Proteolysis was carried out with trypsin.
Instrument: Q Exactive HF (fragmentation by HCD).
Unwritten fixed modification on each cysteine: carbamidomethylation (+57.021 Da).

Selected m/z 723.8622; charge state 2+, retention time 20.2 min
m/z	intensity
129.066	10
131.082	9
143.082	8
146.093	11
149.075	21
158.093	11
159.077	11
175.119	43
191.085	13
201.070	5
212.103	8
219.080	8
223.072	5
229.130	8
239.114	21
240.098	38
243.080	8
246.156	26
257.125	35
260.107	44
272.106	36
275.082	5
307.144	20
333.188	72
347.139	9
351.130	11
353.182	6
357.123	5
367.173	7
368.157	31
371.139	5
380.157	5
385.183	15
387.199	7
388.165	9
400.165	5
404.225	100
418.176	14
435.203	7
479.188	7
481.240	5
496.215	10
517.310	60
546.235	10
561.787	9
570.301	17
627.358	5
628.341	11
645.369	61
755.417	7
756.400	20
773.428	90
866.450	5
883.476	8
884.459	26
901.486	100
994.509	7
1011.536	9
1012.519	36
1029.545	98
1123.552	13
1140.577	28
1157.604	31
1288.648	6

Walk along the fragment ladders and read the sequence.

Neutral precursor mass: 1445.710 Da, from m/z 723.8622 at charge 2+.

y ions read from the C-terminal end; the starting point is water plus a proton (19.018):
y1 175.119: +156.101 = R
y2 246.156: +71.037 = A
y3 333.188: +87.032 = S
y4 404.225: +71.037 = A
y5 517.310: +113.085 = L/I
y6 645.369: +128.059 = Q
y7 773.428: +128.059 = Q
y8 901.486: +128.058 = Q
y9 1029.545: +128.059 = Q
y10 1157.604: +128.059 = Q
y11 1288.648: +131.044 = M
What remains between the final y ion and the whole peptide (MH+)? 158.07 = perhaps A + S, or G + T (order unknown)

Stepping through the b ions from the N-terminus, beginning from a proton (1.007):
b2 159.077: +158.070 = perhaps A + S, or G + T (order unknown)
b4 418.176: +259.099 = perhaps C(+57.02) + V, or M + Q (order unknown)
b5 546.235: +128.059 = Q

Combined: {158.070}MQQQQQLASAR. These steps give only the mass of each gap. L stands for leucine or isoleucine, which have the same mass.

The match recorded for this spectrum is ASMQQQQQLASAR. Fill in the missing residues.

158.070 Da is AS, whose residues add up to 158.069.
The whole peptide comes to 1445.705 Da, against 1445.710 measured.

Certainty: 99%
Marked peaks: 131.08 -> a2, 158.09 -> y1-NH3, 159.08 -> b2, 175.12 -> y1, 191.09 -> SM-CO internal, 201.07 -> SM-H2O internal, 219.08 -> SM internal, 229.13 -> y2-NH3, 246.16 -> y2, 257.13 -> QQ internal, 260.11 -> MQ internal, 272.11 -> b3-H2O, 333.19 -> y3, 347.14 -> SMQ internal, 385.18 -> QQQ internal, 387.20 -> y4-NH3, 388.17 -> MQQ internal, 400.17 -> b4-H2O, 404.23 -> y4, 418.18 -> b4, 517.31 -> y5, 546.24 -> b5, 570.30 -> y10-H2O++, 627.36 -> y6-H2O, 628.34 -> y6-NH3, 645.37 -> y6, 755.42 -> y7-H2O, 756.40 -> y7-NH3, 773.43 -> y7, 883.48 -> y8-H2O, 884.46 -> y8-NH3, 901.49 -> y8, 1011.54 -> y9-H2O, 1012.52 -> y9-NH3, 1029.55 -> y9, 1140.58 -> y10-NH3, 1157.60 -> y10, 1288.65 -> y11